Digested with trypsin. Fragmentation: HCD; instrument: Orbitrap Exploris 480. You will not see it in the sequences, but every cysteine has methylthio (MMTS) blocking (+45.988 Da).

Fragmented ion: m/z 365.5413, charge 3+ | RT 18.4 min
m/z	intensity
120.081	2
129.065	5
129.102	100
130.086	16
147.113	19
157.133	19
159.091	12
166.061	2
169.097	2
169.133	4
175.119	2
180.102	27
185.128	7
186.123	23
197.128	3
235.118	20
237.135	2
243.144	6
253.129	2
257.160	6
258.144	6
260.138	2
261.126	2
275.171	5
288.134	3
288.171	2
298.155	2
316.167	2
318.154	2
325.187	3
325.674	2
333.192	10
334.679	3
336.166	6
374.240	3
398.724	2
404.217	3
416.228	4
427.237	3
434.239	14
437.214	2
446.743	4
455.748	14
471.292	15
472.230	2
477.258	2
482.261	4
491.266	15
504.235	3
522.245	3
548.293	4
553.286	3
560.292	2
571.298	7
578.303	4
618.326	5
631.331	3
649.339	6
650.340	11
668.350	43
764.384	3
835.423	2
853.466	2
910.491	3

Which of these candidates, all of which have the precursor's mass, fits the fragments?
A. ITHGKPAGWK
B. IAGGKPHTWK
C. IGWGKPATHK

Option: B; peptide: IAGGKPHTWK. The b and y ions that match come to 3 for A, 13 for B and 2 for C.

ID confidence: 99%
Assignments:
- y1-H2O, 129.102
- y5, 668.350
- GK internal, 186.123
- PH internal, 235.118
- a2, 157.133
- y1, 147.113
- y1-NH3, 130.086
- y9 2+, 491.266
- y8 2+, 455.748
- y3, 434.239
- Imm-W, 159.091
- y5-H2O, 650.340
- y2, 333.192
- b2, 185.128
- y4, 571.298
- PHT internal, 336.166
- GGK internal, 243.144
- AG internal, 129.065
- y8-H2O 2+, 446.743
- y9-H2O 2+, 482.261
- y3-H2O, 416.228
- y8, 910.491
- y4-H2O, 553.286
- y7 2+, 427.237
- PHTW internal, 522.245
- TW internal, 288.134
- y5 2+, 334.679
- PHT-H2O internal, 318.154
- y2-NH3, 316.167
- y7, 853.466
- TW-CO internal, 260.138
- y5-H2O 2+, 325.674
- y6 2+, 398.724